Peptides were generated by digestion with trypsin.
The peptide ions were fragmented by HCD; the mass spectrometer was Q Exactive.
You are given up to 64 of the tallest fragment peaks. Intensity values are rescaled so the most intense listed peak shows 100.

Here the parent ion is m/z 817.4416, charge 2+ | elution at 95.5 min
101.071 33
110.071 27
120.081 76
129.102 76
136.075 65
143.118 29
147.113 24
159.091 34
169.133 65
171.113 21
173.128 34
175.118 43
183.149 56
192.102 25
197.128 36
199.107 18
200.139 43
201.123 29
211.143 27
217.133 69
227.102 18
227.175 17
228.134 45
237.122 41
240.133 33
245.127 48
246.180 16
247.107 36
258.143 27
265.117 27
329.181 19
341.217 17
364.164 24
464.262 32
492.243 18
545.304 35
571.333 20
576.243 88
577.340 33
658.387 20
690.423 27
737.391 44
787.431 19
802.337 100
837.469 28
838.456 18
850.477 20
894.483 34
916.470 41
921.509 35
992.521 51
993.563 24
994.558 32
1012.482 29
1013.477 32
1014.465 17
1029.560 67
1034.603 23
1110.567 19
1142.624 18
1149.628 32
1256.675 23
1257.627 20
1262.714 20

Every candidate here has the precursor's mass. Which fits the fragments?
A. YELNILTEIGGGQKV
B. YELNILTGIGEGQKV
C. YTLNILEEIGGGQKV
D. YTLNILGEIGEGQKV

Candidate C: YTLNILEEIGGGQKV. Looking at matched b and y ions, we get 4 for A, 2 for B, 10 for C and 7 for D.

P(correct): 99%
Fragment annotation: 101.07 [imm Q], 136.08 [imm Y], 237.12 [a2], 246.18 [y2], 247.11 [b2-H2O], 265.12 [b2], 492.24 [b4], 545.30 [y6], 658.39 [y7], 787.43 [y8], 916.47 [y9], 1029.56 [y10], 1142.62 [y11], 1256.68 [y12]